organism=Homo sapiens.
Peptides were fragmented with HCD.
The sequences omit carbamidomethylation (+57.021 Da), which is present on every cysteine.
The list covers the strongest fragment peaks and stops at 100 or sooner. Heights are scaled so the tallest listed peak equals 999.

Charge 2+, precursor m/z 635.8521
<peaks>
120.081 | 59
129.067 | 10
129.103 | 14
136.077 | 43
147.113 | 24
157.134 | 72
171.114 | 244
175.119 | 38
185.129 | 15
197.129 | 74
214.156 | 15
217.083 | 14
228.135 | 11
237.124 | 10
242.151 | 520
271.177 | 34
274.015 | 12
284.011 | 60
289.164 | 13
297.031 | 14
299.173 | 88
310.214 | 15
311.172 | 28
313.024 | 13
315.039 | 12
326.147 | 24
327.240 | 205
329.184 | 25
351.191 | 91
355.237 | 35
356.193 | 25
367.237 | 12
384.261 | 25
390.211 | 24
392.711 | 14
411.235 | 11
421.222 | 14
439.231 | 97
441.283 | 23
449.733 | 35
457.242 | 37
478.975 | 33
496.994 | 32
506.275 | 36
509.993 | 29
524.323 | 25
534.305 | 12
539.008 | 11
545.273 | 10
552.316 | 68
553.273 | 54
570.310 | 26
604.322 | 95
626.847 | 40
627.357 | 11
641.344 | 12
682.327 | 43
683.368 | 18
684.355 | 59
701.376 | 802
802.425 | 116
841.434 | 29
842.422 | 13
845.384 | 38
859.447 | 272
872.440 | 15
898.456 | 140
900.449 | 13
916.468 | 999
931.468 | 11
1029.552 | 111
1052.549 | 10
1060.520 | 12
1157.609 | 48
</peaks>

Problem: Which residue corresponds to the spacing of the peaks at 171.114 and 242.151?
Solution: The two peaks differ by 71.037; this matches alanine (A), residue mass 71.037.

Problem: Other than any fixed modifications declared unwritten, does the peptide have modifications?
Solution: No reportable modification.

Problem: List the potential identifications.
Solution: IGAIGGTPPAFNR (99%)

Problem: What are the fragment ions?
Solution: 916.468 y9, 701.376 y6, 242.151 b3, 859.447 y8, 171.114 b2, 327.240 a4, 898.456 y9-H2O, 802.425 y7, 1029.552 y10, 604.322 y5, 351.191 y6^2+, 299.173 int GAIG, 157.134 int AI-CO, 552.316 b7-H2O, 684.355 y6-NH3, 120.081 imm(F), 1157.609 y12, 626.847 prec-H2O^2+, 175.119 y1, 506.275 y10-H2O^2+, 355.237 b4, 449.733 y9-H2O^2+, 841.434 y8-H2O, 570.310 y12-H2O^2+, 329.184 int IGGT, 214.156 a3, 185.129 int AI, 421.222 y8-H2O^2+, 392.711 y7-H2O^2+, 842.422 y8-NH3, 289.164 y2, 228.135 int IGG, 129.067 int GA